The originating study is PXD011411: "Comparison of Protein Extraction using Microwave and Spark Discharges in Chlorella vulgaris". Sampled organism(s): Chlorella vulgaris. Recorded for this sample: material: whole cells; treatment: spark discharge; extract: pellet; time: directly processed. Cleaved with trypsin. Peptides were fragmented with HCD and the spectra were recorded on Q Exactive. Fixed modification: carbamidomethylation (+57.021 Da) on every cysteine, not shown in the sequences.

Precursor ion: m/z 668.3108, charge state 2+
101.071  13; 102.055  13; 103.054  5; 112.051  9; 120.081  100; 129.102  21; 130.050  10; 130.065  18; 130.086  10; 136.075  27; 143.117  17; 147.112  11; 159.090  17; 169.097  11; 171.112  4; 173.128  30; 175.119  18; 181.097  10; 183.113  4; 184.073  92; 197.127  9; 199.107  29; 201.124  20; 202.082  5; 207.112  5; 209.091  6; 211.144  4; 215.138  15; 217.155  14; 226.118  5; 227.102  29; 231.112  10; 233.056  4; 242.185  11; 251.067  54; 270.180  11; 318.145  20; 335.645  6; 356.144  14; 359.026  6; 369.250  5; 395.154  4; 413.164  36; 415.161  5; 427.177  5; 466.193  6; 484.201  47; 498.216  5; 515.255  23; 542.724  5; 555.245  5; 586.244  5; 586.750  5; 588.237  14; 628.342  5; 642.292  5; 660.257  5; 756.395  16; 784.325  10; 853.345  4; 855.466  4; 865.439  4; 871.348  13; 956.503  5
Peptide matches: {"(+26)-EAEGAWNSFTVV": 0.90}
Calculated monoisotopic mass: 1334.6143 Da | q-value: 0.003 | Protein match: PsbP C-terminal domain-containing protein (D9Q98_003781, A0A9D4YXG9) | Position in protein: 238-249 | Precursor neutral mass: 1334.607 Da
Peaks accounted for: {"217.155": "y2", "227.102": "b2", "356.144": "b3", "413.164": "b4", "484.201": "b5", "784.325": "b7", "871.348": "b8", "209.091": "b2-H2O", "395.154": "b4-H2O", "466.193": "b5-H2O", "853.345": "b8-H2O", "199.107": "a2", "102.055": "E immonium", "120.081": "F immonium", "159.090": "W immonium"}